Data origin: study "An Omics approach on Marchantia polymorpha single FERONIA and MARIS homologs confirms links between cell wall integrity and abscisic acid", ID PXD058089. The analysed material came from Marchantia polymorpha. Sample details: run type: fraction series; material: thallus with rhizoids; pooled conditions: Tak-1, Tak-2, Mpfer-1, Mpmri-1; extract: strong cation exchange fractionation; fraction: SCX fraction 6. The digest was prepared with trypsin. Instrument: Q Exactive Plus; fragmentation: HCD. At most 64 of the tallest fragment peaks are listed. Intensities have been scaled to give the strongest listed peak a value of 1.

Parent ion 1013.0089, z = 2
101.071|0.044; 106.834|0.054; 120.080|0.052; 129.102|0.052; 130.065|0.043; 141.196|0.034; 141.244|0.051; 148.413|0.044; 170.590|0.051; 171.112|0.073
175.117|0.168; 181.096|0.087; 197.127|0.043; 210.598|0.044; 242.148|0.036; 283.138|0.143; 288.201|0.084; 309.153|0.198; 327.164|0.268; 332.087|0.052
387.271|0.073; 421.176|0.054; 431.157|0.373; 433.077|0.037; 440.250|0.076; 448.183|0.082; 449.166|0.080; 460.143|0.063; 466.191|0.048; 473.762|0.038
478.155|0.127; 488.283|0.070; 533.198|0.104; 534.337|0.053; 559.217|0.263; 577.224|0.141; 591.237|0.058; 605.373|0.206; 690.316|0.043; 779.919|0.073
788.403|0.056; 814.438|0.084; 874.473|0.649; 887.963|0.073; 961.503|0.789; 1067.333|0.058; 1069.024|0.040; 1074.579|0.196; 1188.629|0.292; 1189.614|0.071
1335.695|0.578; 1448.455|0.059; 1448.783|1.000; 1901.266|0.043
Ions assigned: y1 +R at 175.117 | y2 +I at 288.201 | y3 +V at 387.271 | y4 +F at 534.337 | y5 +A at 605.373 | y8 +PGD at 874.473 | y9 +S at 961.503 | y10 +L at 1074.579 | y11 +N at 1188.629 | y12 +F at 1335.695 | y13 +I at 1448.783 | y16^2+ +PTQ at 887.963 | b4 at 449.166 | b5 +Q at 577.224 | y14-H2O^2+ at 779.919 | b4-H2O at 431.157 | b5-H2O at 559.217 | a4 at 421.176 | internal QI at 242.148 | internal PTQ-H2O at 309.153 | internal PTQ at 327.164 | internal PTQI at 440.250 | internal C(triox)PTQ at 478.155 | internal IFNL at 488.283 | imm(Q) at 101.071 | imm(F) at 120.080
Peptide candidates:
1) VC(triox)PTQIFNLSPGDAFVIR | 85%
Modified residues: trioxidation on C2; Bond coverage: 13 of 17; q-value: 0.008; Order taken from the database: V1-C2, P3-T4, P11-D13